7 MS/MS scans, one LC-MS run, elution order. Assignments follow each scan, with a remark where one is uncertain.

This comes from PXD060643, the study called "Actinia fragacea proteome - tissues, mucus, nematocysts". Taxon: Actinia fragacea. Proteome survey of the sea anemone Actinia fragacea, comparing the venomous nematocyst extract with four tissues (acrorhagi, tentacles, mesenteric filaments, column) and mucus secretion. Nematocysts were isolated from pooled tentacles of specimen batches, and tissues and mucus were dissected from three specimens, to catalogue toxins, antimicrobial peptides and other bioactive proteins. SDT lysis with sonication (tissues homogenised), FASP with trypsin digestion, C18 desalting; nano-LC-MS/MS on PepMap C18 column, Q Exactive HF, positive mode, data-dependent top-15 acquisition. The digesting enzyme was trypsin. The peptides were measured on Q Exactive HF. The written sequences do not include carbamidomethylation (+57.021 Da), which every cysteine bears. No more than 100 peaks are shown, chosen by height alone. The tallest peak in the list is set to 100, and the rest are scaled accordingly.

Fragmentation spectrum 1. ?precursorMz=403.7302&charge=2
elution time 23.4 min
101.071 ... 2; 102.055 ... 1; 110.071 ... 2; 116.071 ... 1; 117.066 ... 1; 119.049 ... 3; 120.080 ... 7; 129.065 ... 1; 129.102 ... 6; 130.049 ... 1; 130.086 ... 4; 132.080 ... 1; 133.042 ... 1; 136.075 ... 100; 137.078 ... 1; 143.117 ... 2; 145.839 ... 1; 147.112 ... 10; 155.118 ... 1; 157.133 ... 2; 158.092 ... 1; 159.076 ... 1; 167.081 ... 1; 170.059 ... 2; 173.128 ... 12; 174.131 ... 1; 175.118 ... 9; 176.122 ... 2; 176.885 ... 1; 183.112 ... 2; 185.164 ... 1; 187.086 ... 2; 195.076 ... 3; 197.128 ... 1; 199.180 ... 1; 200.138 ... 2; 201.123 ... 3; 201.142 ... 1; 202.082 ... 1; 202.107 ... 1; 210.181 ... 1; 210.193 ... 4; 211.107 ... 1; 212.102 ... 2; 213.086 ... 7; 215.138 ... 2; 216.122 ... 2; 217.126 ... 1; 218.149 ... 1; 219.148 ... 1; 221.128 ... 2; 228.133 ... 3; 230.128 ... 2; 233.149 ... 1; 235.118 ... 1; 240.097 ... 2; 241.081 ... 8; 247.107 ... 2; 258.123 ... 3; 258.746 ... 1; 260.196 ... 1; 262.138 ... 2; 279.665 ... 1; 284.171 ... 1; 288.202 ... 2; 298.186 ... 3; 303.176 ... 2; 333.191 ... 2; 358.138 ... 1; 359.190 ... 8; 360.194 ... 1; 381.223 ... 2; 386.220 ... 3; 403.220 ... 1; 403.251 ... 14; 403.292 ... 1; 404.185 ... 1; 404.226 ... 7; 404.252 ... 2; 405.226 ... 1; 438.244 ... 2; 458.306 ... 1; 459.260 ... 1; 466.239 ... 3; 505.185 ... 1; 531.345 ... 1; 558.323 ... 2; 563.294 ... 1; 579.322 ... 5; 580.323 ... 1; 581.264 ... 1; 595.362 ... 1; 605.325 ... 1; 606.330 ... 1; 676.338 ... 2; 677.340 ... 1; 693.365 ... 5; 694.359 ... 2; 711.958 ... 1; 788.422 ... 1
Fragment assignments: -
Top hit: no confident match

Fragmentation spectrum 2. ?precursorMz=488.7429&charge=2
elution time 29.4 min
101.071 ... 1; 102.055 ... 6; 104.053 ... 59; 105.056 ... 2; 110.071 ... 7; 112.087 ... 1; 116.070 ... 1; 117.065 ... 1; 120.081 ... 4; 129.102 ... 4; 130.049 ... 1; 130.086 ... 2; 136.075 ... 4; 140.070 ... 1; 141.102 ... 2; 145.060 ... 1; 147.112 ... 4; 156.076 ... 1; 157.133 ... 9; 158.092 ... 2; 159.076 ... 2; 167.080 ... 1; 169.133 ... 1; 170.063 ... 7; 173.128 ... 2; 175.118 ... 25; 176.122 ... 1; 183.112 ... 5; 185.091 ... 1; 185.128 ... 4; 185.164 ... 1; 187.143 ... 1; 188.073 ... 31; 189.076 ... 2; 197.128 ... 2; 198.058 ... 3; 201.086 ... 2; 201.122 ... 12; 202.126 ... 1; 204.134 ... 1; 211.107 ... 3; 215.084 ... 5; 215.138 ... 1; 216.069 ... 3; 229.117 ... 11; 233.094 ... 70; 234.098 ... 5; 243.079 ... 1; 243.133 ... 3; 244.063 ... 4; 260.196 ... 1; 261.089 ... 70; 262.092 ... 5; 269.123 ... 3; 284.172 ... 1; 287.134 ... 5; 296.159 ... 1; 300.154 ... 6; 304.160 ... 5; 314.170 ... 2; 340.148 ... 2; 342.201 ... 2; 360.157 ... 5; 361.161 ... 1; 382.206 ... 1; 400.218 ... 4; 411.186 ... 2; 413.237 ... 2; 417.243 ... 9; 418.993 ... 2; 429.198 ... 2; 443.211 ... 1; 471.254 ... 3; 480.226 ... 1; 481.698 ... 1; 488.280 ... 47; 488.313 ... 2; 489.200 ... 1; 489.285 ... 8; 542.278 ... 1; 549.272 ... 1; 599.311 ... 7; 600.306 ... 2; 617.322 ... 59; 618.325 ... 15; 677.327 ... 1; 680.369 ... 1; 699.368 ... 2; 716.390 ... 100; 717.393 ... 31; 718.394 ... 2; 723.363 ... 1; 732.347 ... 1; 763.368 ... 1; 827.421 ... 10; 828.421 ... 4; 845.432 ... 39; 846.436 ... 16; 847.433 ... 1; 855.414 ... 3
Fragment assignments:
175.12 y1
304.16 y2
417.24 y3
617.32 y5
716.39 y6
845.43 y7
261.09 b2
360.16 b3
158.09 y1-17
287.13 y2-17
400.22 y3-17
471.25 y4-17
599.31 y5-18
699.37 y6-17
827.42 y7-18
243.08 b2-18
233.09 a2
480.23 parent-17^2
157.13 int AL-28
185.13 int AL
201.09 int EA
201.12 int EV-28
211.11 int EV-18
215.14 int LE-28
229.12 int EV
243.13 int LE
296.16 int EAL-18
300.15 int VEA
314.17 int EAL
413.24 int VEAL
429.20 int EVEA
443.21 int EALE
102.06 E immonium
104.05 M immonium
112.09 R-17 immonium
105.06 M immonium iso1
176.12 y1 iso1
202.13 int EV-28 iso1
234.10 a2 iso1
262.09 b2 iso1
361.16 b3 iso1
618.33 y5 iso1
717.39 y6 iso1
718.39 y6 iso2
828.42 y7-18 iso1
846.44 y7 iso1
847.43 y7 iso2
Top hit: MEVEALER
Posterior probability: 90%
Formula: C40H69N11O15S | Calculated mass: 975.4695 Da | Protein match: Major antigen-like (LOC116302485, A0A6P8ILG1)

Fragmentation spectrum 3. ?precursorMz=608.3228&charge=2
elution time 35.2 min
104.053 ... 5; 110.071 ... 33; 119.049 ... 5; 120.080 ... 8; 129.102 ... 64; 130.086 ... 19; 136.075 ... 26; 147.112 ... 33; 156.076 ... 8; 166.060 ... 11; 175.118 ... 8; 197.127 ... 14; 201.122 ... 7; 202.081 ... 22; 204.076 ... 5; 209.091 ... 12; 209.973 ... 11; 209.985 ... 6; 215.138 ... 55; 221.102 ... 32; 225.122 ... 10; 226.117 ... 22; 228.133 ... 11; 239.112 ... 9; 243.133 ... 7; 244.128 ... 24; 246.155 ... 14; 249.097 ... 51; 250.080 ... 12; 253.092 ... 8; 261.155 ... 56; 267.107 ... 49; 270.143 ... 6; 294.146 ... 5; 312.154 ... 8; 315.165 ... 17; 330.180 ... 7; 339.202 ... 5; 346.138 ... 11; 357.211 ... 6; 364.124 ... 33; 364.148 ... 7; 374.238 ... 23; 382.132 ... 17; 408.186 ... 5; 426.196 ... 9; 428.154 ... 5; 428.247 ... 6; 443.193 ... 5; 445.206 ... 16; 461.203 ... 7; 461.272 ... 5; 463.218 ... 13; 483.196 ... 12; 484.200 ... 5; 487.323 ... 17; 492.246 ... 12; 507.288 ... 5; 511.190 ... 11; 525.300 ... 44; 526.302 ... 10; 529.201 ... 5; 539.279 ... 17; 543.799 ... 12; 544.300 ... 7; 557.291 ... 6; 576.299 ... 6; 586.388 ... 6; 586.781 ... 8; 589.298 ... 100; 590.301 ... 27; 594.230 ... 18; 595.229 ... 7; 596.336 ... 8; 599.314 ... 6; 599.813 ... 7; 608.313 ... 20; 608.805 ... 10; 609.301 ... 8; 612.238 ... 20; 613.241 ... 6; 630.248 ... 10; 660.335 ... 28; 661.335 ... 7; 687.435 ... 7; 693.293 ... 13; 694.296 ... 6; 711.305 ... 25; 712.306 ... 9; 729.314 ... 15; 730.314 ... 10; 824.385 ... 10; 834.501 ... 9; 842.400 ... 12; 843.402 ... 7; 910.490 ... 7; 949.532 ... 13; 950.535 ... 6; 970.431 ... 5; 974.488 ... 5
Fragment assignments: -
Top hit: none found

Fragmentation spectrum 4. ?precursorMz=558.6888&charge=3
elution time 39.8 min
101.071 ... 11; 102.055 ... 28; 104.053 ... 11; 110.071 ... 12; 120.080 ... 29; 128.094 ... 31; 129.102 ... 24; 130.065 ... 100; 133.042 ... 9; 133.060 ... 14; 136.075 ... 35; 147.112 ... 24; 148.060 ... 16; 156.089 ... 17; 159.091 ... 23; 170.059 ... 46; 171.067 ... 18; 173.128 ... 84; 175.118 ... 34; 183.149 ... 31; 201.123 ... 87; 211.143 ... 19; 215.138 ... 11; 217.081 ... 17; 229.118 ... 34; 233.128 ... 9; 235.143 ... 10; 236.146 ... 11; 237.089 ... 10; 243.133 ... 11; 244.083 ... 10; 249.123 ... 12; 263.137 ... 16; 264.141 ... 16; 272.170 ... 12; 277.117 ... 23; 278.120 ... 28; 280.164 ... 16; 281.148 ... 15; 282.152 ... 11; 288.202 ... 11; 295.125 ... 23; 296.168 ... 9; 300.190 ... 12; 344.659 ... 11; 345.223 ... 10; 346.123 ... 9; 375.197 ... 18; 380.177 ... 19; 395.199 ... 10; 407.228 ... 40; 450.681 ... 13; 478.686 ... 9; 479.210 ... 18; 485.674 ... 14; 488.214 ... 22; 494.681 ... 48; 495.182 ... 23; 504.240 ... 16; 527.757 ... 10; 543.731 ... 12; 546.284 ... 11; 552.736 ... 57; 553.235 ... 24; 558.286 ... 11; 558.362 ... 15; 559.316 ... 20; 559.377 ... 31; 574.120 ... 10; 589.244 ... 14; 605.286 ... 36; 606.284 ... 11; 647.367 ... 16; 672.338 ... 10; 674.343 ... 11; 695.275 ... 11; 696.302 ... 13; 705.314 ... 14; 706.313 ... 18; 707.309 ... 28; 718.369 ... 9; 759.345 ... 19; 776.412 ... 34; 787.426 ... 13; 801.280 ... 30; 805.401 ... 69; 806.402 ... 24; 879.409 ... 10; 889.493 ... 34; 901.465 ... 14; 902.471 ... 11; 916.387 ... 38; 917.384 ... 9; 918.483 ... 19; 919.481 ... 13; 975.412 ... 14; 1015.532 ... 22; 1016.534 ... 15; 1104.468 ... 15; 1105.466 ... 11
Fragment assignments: -
Top hit: unidentified

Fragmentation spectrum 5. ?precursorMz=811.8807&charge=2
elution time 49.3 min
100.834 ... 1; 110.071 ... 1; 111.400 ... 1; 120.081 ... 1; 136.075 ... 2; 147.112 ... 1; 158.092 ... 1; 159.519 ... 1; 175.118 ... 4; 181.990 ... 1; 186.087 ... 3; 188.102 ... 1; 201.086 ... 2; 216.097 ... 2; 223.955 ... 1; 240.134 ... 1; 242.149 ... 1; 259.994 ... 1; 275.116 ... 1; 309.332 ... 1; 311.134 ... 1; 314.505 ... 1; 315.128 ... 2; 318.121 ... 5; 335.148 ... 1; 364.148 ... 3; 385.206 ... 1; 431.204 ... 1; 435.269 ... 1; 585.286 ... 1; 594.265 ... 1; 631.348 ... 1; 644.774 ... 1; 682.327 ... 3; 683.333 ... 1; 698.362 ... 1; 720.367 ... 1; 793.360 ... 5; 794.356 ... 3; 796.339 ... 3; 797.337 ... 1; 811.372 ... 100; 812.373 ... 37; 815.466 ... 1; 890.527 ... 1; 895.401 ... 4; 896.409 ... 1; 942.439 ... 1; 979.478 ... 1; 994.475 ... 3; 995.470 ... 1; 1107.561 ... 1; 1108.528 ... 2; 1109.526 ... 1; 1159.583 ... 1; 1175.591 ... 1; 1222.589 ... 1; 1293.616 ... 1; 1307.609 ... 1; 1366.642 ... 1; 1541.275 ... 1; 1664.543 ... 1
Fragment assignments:
175.12 y1
335.15 y2
796.34 y6
895.40 y7
994.48 y8
1107.56 y9
1222.59 y10
1293.62 y11
216.10 b2
158.09 y1-17
318.12 y2-17
188.10 a2
315.13 int AEN
120.08 F immonium
797.34 y6 iso1
896.41 y7 iso1
995.47 y8 iso1
Top hit: NTNADLVVFAENCR
Posterior probability: 99%
Formula: C67H107N21O24S | Calculated mass: 1621.7519 Da

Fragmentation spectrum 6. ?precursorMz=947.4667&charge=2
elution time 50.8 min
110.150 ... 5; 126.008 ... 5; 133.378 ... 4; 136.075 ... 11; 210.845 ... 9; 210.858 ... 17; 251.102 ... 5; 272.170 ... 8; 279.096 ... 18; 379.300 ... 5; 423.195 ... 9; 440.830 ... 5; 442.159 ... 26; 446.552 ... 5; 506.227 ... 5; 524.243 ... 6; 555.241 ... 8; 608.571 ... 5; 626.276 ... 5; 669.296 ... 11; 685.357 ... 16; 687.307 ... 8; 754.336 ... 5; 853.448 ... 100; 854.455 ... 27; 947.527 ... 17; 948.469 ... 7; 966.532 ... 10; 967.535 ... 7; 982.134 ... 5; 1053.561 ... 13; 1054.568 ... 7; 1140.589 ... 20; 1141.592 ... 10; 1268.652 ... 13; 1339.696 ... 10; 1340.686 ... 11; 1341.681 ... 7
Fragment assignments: -
Top hit: unidentified

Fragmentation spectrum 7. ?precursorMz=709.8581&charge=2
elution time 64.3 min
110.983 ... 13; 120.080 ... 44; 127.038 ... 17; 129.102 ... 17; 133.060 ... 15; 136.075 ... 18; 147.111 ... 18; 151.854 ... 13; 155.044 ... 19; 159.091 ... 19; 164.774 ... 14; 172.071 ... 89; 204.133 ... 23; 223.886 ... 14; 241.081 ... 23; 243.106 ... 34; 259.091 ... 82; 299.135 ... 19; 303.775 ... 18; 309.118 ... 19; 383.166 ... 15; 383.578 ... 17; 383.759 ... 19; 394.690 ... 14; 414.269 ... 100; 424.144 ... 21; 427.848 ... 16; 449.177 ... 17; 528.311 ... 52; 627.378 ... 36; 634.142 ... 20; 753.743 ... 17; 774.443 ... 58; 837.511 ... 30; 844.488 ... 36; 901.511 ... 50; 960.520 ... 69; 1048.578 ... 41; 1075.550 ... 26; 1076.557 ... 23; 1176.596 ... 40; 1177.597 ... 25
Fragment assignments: -
Top hit: unassigned